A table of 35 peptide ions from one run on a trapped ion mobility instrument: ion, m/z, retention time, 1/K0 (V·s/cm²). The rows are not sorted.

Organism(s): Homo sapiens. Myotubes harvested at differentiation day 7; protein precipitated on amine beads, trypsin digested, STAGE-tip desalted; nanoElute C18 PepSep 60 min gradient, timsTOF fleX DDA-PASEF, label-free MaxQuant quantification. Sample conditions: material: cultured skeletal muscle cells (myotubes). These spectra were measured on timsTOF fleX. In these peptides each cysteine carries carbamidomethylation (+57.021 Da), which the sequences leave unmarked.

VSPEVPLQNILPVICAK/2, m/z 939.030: 51.4 min, 1/K0 1.044
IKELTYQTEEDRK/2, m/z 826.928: 9.5 min, 1/K0 0.956
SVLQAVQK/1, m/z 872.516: 12.0 min, 1/K0 1.239
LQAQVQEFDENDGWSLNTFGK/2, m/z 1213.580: 40.3 min, 1/K0 1.153
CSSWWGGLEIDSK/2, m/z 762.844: 37.8 min, 1/K0 0.936
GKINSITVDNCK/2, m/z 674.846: 10.2 min, 1/K0 0.883
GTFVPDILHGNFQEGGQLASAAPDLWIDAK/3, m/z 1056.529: 54.0 min, 1/K0 1.024
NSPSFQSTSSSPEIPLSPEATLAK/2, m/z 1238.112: 35.6 min, 1/K0 1.180
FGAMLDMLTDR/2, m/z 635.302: 40.9 min, 1/K0 0.862
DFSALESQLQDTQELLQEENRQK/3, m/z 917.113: 46.8 min, 1/K0 0.998
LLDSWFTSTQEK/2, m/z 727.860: 34.8 min, 1/K0 0.930
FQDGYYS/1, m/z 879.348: 16.8 min, 1/K0 1.236
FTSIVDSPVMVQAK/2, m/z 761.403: 31.7 min, 1/K0 0.944
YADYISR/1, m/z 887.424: 13.8 min, 1/K0 1.241
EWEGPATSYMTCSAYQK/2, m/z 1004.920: 27.5 min, 1/K0 1.049
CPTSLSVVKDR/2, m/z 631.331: 12.7 min, 1/K0 0.879
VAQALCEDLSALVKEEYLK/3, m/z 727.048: 44.0 min, 1/K0 0.904
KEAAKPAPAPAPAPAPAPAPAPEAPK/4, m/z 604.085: 15.3 min, 1/K0 0.895
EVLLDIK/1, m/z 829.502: 21.6 min, 1/K0 1.212
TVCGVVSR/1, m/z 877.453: 9.3 min, 1/K0 1.249
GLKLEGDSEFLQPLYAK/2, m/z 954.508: 36.2 min, 1/K0 1.063
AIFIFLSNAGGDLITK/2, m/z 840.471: 52.3 min, 1/K0 0.990
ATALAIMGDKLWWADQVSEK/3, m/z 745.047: 44.6 min, 1/K0 0.892
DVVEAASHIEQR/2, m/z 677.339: 17.1 min, 1/K0 0.927
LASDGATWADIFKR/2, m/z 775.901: 33.9 min, 1/K0 1.015
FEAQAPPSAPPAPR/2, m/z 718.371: 18.5 min, 1/K0 0.915
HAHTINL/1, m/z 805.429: 9.3 min, 1/K0 1.184
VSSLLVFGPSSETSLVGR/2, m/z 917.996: 42.8 min, 1/K0 1.030
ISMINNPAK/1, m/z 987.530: 15.4 min, 1/K0 1.275
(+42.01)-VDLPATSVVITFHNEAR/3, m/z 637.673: 34.5 min, 1/K0 0.862
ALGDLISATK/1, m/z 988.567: 26.2 min, 1/K0 1.276
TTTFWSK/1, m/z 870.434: 17.6 min, 1/K0 1.225
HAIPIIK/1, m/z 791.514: 13.8 min, 1/K0 1.175
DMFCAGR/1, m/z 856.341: 15.1 min, 1/K0 1.183
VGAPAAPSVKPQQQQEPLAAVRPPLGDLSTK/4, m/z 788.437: 30.6 min, 1/K0 0.927